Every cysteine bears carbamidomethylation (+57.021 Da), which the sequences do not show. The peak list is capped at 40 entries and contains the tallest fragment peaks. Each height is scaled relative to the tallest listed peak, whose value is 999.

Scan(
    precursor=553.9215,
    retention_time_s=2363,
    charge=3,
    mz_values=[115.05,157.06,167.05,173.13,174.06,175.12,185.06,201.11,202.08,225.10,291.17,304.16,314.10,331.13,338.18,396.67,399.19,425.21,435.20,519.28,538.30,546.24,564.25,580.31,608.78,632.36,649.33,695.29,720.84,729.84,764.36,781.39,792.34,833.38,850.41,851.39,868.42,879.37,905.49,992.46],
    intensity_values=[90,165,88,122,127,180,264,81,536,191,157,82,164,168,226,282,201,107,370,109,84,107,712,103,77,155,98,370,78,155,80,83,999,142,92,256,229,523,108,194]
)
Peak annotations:
* 175.12 = y1
* 185.06 = b2-NH3
* 202.08 = b2
* 225.10 = internal SH
* 304.16 = y2
* 314.10 = b3-NH3
* 331.13 = b3
* 338.18 = internal LSH
* 396.67 = y6++
* 425.21 = internal SHLS
* 435.20 = y3
* 546.24 = y4-H2O
* 564.25 = y4
* 608.78 = y10++
* 695.29 = y5
* 720.84 = y12-H2O++
* 729.84 = y12++
* 764.36 = b7-NH3
* 781.39 = b7
* 792.34 = y6
* 850.41 = b8-H2O
* 851.39 = b8-NH3
* 868.42 = b8
* 879.37 = y7
* 992.46 = y8
Call: SNELSHLSPMEMER
Match confidence: 99%
Formula: C67H110N20O25S2
Explained intensity: 78%
Source protein: Lysine-specific demethylase RSBN1L (RSBN1L, Q6PCB5)
Location: 366-379
Neutral mass: 1658.743 Da
Order taken from the database: S1-N2, S5-H6

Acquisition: Taxon: Homo sapiens. The peptide ions were fragmented by HCD.